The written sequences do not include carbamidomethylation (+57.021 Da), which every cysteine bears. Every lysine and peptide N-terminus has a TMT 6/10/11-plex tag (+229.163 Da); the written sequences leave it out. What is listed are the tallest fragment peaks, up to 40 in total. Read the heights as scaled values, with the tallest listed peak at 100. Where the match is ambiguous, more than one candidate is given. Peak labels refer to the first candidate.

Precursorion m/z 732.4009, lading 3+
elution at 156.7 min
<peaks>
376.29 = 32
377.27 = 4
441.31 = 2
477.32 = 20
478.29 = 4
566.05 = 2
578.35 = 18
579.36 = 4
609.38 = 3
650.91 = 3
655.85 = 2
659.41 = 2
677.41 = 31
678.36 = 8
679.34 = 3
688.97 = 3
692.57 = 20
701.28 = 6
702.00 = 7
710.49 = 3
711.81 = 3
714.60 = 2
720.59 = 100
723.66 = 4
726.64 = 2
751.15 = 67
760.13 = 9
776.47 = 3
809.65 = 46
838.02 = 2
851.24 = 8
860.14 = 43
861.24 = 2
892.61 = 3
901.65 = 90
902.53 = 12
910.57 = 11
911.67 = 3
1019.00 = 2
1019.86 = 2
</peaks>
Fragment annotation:
376.29	y1
377.27	y1 isotope
477.32	y2
478.29	y2 isotope
578.35	y3
579.36	y3 isotope
609.38	b8++
650.91	b9-H2O++
677.41	y4
678.36	y4 isotope
701.28	b10-H2O++
751.15	b11-H2O++
760.13	b11++
776.47	y5
809.65	b12++
838.02	y13-H2O++
860.14	b13++
901.65	b14-H2O++
910.57	b14++
Candidates, best first: {"WSQQIEESTTVVTTK": "high"}
Modified residues: only the fixed ones
Theoretical neutral mass: 2194.1887 Da
Intensity explained: 68%
From protein: Keratin, type I cytoskeletal 18 (Krt18, Q5BJY9)
Species: Rattus norvegicus
Residues the ladder does not order: W1-S8

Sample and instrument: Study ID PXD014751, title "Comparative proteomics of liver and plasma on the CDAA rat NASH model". The sample is from Rattus norvegicus. Recorded for this sample: strain: Han Wistar (RjHan:WI); time: 12 weeks on diet; diet: CDAA and CSAA animals mixed in one TMT plex. enzyme=trypsin. Run on Orbitrap Fusion Lumos, fragmented with CID. Fragments were measured at unit resolution, so match them within 0.5 m/z.